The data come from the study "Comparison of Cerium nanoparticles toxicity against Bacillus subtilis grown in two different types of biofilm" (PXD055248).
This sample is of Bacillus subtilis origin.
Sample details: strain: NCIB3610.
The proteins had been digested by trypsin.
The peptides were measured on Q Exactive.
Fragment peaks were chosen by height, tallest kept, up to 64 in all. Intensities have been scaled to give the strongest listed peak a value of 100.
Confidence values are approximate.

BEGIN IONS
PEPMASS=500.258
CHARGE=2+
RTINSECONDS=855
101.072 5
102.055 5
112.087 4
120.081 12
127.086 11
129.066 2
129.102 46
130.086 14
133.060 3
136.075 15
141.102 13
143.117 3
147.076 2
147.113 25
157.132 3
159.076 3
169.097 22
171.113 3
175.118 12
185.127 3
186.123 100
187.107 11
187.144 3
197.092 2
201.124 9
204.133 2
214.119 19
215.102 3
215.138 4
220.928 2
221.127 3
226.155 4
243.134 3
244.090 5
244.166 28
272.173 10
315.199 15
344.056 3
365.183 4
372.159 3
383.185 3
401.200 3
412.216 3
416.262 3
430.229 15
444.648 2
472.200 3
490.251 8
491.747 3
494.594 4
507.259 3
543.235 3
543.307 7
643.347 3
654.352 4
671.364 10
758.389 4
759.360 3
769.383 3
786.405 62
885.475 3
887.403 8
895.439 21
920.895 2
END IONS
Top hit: NVDQIDAPK
Chance of being right: 99%
Alternative assignments: none in contention
Calculated mass: 998.5033 Da
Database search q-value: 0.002
Source protein: Bacillopeptidase F (bpr, P16397)
Precursor neutral mass: 998.501 Da
Peptide ends: one end was not made by the enzyme
Peak assignments: 101.07 is imm. Q; 129.10 is y1-H2O; 130.09 is y1-NH3; 141.10 is AP-CO internal; 147.11 is y1; 169.10 is AP internal; 186.12 is a2; 187.11 is VD-CO internal; 197.09 is b2-NH3; 214.12 is b2; 215.10 is VD internal; 226.16 is y2-H2O; 244.17 is y2; 315.20 is y3; 412.22 is y4-H2O; 430.23 is y4; 472.20 is DQID internal; 491.75 is parent-NH3++; 543.31 is y5; 654.35 is y6-NH3; 671.36 is y6; 769.38 is y7-NH3; 786.41 is y7; 885.48 is y8